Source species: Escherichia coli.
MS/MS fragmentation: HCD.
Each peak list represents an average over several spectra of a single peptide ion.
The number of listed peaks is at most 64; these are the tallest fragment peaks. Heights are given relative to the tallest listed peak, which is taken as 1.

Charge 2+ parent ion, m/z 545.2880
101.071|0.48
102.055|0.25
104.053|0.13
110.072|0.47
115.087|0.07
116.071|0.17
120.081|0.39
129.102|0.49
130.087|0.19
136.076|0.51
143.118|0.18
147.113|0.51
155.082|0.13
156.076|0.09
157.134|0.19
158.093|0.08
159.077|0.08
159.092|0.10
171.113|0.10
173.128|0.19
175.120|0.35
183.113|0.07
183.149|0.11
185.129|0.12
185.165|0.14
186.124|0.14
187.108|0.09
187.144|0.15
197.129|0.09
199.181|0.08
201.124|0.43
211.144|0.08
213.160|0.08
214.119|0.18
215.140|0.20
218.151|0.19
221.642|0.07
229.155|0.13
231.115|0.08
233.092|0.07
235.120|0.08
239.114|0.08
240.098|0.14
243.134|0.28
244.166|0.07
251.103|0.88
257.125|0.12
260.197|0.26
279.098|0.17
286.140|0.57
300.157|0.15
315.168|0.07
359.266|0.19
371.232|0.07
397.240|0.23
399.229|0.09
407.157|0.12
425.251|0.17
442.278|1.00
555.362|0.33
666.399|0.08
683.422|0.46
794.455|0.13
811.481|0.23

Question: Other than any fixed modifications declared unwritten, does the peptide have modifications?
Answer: None.

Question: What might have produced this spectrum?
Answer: DYQQLPGLR
Confidence in the match: 0.99
Other contenders: n/a

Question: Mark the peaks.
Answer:
Imm-Q	101.071
Imm-Y	136.076
y1-NH3	158.093
y1	175.120
y4^2	221.642
a2	251.103
b2	279.098
b3	407.157
y4-NH3	425.251
y4	442.278
y5	555.362
y6-NH3	666.399
y6	683.422
y7-NH3	794.455
y7	811.481

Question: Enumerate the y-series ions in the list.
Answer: y1, y4, y5, y6 and y7.

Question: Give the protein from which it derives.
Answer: DNA recombination protein RmuC (rmuC, P0AG71), residues 298 to 306.